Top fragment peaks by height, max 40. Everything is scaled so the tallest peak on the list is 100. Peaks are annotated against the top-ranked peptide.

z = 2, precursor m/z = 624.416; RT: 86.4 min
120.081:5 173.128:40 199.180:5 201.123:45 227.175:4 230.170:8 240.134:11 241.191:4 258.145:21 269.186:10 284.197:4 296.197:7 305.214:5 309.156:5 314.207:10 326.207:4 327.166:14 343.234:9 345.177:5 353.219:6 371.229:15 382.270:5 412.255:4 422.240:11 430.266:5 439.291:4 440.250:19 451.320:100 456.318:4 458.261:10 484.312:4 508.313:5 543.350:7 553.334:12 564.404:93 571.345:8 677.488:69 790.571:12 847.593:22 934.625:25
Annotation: y(1) = 451.320, y(2) = 564.404, y(3) = 677.488, y(4) = 790.571, y(5) = 847.593, y(6) = 934.625, b(2) = 201.123, b(3) = 314.207, b(5) = 458.261, b(6) = 571.345, b(3)-H2O = 296.197, b(5)-H2O = 440.250, b(6)-H2O = 553.334, a(2) = 173.128, a(5) = 430.266, a(6) = 543.350, internal LL-CO = 199.180, internal LL = 227.175, internal LSG-H2O = 240.134, internal LSG = 258.145, internal GLL = 284.197, internal LLSG = 371.229, whole tag = 305.214
Candidate peptides:
#1 SLLSGLLIK(+304.21) (confidence 99%)
PTMs: a TMTpro tag on K9 | Formula: C52[13C]7H107N11[15N]2O15 | Monoisotopic mass: 1246.8185 Da | Share of listed intensity explained: 84% | Source protein: RAC-gamma serine/threonine-protein kinase (Akt3, Q63484) | Location: 375-383 | Organism: Rattus norvegicus | Precursor neutral mass: 1246.817 Da

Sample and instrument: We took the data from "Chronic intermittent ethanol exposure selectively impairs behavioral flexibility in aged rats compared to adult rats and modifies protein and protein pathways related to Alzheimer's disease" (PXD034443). The analysed material came from Rattus norvegicus. Sample conditions: material: hippocampus; time: young adult (8 weeks old at start); tmt mix: ethanol gavage and water gavage rats; fraction: 19. Protease for the digest: trypsin. Run on Q Exactive HF.